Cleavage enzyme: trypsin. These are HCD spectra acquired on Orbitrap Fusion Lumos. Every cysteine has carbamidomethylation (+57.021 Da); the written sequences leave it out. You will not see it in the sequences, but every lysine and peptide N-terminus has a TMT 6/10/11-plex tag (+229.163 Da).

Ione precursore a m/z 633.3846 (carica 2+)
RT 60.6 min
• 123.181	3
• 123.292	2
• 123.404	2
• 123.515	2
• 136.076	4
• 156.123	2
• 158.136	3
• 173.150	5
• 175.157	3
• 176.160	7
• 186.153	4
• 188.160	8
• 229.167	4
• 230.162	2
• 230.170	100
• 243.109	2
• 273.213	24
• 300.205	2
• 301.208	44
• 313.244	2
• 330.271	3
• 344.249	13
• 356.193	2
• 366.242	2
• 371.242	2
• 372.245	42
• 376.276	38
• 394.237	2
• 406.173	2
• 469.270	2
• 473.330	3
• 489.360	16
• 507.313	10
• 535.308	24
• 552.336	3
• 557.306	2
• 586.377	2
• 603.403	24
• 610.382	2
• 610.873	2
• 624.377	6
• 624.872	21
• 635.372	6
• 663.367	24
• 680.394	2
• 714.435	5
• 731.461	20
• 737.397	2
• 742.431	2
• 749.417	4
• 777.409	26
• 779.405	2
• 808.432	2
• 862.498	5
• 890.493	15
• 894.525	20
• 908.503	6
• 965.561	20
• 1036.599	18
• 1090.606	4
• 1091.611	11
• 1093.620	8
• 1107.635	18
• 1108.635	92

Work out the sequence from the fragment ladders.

The precursor at m/z 633.3846 with charge 2+ has a neutral mass of 1264.755 Da.

The y series is read from the C-terminus and starts from water plus a proton (19.018):
y1 376.276: +357.258 = K(+229.16)
y2 489.360: +113.084 = L/I
y3 603.403: +114.043 = N
y4 731.461: +128.058 = Q
y5 894.525: +163.064 = Y
y6 965.561: +71.036 = A
End of the y ladder to MH+: 300.20 = A with the terminal +229.16

b ions: N-terminus first, starting mass one proton (1.007):
b1 301.208: +300.201 = A with the terminal +229.16
b2 372.245: +71.037 = A
b3 535.308: +163.063 = Y
b4 663.367: +128.059 = Q
b5 777.409: +114.042 = N
b6 890.493: +113.084 = L/I
MH+ minus water minus the last b ion: 357.26 = K(+229.16)

For the matched peptide, AAYQNLK, the calculated mass is 1264.755 Da. Note that the steps do not separate L from I.

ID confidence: 99%
Peak annotations:
136.076	Imm-Y
230.170	cleaved tag
243.109	int QN
273.213	a1
301.208	b1
344.249	a2
356.193	int QNL
372.245	b2
376.276	y1
406.173	int YQN
489.360	y2
507.313	a3
535.308	b3
586.377	y3-NH3
603.403	y3
624.377	p-H2O²⁺
624.872	p-NH3²⁺
635.372	a4
663.367	b4
714.435	y4-NH3
731.461	y4
749.417	a5
777.409	b5
862.498	a6
890.493	b6
894.525	y5
965.561	y6